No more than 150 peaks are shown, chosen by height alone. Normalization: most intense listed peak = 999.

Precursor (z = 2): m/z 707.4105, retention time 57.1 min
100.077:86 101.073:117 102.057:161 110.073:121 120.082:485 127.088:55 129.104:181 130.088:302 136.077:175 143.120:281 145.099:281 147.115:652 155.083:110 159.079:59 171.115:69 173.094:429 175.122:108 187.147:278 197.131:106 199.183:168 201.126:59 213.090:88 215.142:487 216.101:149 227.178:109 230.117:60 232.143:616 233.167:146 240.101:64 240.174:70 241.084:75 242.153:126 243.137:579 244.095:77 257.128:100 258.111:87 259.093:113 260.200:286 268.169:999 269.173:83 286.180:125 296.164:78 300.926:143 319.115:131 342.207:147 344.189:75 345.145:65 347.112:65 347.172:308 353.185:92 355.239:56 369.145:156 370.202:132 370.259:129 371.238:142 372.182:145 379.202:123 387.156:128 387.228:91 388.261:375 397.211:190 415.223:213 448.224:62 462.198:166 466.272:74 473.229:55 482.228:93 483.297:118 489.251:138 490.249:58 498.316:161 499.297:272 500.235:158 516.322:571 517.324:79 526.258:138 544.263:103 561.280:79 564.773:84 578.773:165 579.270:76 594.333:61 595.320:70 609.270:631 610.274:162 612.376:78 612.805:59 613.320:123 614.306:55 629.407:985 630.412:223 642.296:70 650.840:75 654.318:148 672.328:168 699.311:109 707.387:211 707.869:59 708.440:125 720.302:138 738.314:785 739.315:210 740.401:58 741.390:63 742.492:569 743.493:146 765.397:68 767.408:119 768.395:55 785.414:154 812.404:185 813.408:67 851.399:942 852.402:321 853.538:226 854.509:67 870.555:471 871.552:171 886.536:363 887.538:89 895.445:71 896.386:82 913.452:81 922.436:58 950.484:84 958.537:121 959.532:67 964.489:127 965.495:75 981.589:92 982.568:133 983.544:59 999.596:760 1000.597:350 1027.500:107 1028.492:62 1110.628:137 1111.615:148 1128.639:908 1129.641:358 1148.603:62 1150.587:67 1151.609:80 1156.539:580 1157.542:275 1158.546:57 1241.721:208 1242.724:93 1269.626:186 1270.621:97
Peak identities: imm. Q = 101.073 | imm. E = 102.057 | y(1)-H2O = 129.104 | y(1)-NH3 = 130.088 | a(2) = 145.099 | y(1) = 147.115 | b(2)-H2O = 155.083 | b(2) = 173.094 | TI-CO internal = 187.147 | TI-H2O internal = 197.131 | LL-CO internal = 199.183 | TI internal = 215.142 | LL internal = 227.178 | EQ-CO internal = 230.117 | EQ-H2O internal = 240.101 | QL internal = 242.153 | IE internal = 243.137 | QQ internal = 257.128 | EQ internal = 258.111 | y(2) = 260.200 | b(3)-H2O = 268.169 | b(3)-H2O M+1 = 269.173 | b(3) = 286.180 | TIE internal = 344.189 | QLL internal = 355.239 | EEQ-H2O internal = 369.145 | IEE internal = 372.182 | EEQ internal = 387.156 | a(4) = 387.228 | y(3) = 388.261 | b(4)-H2O = 397.211 | b(4) = 415.223 | TIEE internal = 473.229 | QLLQ internal = 483.297 | y(4)-NH3 = 499.297 | y(4) = 516.322 | y(4) M+1 = 517.324 | b(5)-H2O = 526.258 | b(5) = 544.263 | y(5)-NH3 = 612.376 | y(5) = 629.407 | y(5) M+1 = 630.412 | b(6)-H2O = 654.318 | b(6) = 672.328 | y(6) = 742.492 | y(6) M+1 = 743.493 | b(7)-H2O = 767.408 | b(7)-NH3 = 768.395 | b(7) = 785.414 | y(7) = 870.555 | y(7) M+1 = 871.552 | y(8)-H2O = 981.589 | y(8)-NH3 = 982.568 | y(8) = 999.596 | y(8) M+1 = 1000.597 | y(9)-H2O = 1110.628 | y(9)-NH3 = 1111.615 | y(9) = 1128.639 | y(9) M+1 = 1129.641 | y(10) = 1241.721 | y(10) M+1 = 1242.724
Candidates:
#1 ATIEEQLLQQIK - about even, 50%
#2 ATIEEQILQQIK - about even, 50%
The I/L forms fit the peaks equally well.
Probable co-eluting peptide: LFDEHGITNEIIEFDDGR, 3+, precursor 707.34. Ions: y(1) = 175.122 | y(2) = 232.143 | y(3) = 347.172 | y(4) = 462.198 | y(5) = 609.270 | b(5) = 642.296 | y(6) = 738.314 | b(7) = 812.404 | y(7) = 851.399 | b(8) = 913.452 | y(8) = 964.489 | b(9) = 1027.500 | b(10) = 1156.539 | b(11) = 1269.626

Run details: Experimental condition: material: bacterial cells; medium: meat simulation medium; time: exponential growth phase. enzyme=trypsin. Setup: Q Exactive HF-X, HCD.